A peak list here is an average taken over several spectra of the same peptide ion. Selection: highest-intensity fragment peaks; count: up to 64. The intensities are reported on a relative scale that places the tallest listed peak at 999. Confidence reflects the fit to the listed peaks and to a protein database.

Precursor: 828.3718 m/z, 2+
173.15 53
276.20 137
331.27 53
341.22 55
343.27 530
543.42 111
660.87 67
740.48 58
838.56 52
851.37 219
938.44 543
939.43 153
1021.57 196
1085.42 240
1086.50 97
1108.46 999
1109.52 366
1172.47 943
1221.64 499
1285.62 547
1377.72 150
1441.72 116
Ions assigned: y2 at 276.20 | y7 at 851.37 | y8 at 938.44 | y9 at 1085.42 | y10 at 1172.47 | y11 at 1285.62 | y13 at 1441.72 | a4 at 343.27 | a6 or y9²⁺ at 543.42 | y8 13C at 939.43 | y9 13C at 1086.50
Likeliest peptide: TLGVISM[Oxidation]SC[Carbamidomethyl]DNDATR - 99%
Mods: oxidation on M7 and carbamidomethylation on C9; Chemical formula: C64H110N20O27S2; Theoretical neutral mass: 1654.7291 Da; Matched intensity: 59%; Bond coverage: 7 of 14; Stretches of unproven order: T1-L2, G3-V4, C9-A13, T14-R15

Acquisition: Sample: Zea mays. The peptide ions were fragmented by HCD. The fragment scans are low resolution (about ±0.5 m/z).